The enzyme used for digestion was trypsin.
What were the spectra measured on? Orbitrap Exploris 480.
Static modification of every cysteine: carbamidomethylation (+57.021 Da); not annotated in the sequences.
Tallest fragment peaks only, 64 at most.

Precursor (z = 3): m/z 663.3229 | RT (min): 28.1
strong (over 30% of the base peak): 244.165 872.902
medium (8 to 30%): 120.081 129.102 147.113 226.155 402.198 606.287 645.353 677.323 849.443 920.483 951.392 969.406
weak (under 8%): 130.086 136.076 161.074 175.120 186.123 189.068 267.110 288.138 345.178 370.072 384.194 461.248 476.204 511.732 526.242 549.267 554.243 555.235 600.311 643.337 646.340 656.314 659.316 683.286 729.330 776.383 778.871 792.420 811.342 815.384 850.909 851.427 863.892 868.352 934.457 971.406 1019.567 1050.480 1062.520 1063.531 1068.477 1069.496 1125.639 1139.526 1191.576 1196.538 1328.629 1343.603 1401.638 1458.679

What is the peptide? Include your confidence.
GMVEHEQGTVAGFGKTDPK [99%]

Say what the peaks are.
[(120.081, "F immonium"), (129.102, "y1-H2O"), (130.086, "y1-NH3"), (147.113, "y1"), (161.074, "a2"), (186.123, "int. GK"), (189.068, "b2"), (226.155, "y2-H2O"), (244.165, "y2"), (267.110, "int. EH"), (288.138, "b3"), (345.178, "int. KTD"), (402.198, "int. GKTD"), (476.204, "b9-H2O 2+"), (526.242, "a5"), (554.243, "b5"), (645.353, "y6"), (683.286, "b6"), (792.420, "y7"), (811.342, "b7"), (815.384, "b16 2+"), (849.443, "y8"), (850.909, "y16 2+"), (863.892, "b17-H2O 2+"), (868.352, "b8"), (872.902, "b17 2+"), (920.483, "y9"), (951.392, "b9-H2O"), (969.406, "b9"), (1019.567, "y10"), (1050.480, "b10-H2O"), (1068.477, "b10"), (1139.526, "b11"), (1196.538, "b12"), (1343.603, "b13")]

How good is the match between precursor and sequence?
Theoretical m/z = 663.3229, thus error = 0.0 ppm.

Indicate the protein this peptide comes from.
Vitamin K-dependent protein C (A0A8C4GQZ9), residues 287 to 305 (not unique: other genes encoding it, 1).

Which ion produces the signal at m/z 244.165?
It is y2 at m/z 244.165: the last 2 residues (PK), charge 1+.

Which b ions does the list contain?
b2, b3, b5, b6, b7, b8, b9, b10, b11, b12, b13, b16 and b17.